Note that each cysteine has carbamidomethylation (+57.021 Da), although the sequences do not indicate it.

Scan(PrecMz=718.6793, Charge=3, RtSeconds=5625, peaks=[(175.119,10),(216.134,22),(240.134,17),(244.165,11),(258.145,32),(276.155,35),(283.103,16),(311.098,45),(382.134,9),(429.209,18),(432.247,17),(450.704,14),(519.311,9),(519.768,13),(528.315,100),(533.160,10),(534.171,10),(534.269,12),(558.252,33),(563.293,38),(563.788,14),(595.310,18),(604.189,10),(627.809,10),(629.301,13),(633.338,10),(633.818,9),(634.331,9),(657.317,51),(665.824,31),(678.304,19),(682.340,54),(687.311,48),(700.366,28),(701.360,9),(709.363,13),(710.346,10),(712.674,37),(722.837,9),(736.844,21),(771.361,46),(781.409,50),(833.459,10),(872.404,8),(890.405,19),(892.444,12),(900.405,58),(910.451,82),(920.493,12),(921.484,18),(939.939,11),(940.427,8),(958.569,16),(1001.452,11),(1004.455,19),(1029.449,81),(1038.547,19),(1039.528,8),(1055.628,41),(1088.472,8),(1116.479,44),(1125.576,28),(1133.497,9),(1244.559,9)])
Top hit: no reliable match

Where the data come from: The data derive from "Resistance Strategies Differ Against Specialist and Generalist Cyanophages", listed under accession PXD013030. Experimental condition: organism: Synechococcus; treatment: cyanophage infection. Digestion protease: trypsin. Instrument = Q Exactive; fragmentation = HCD.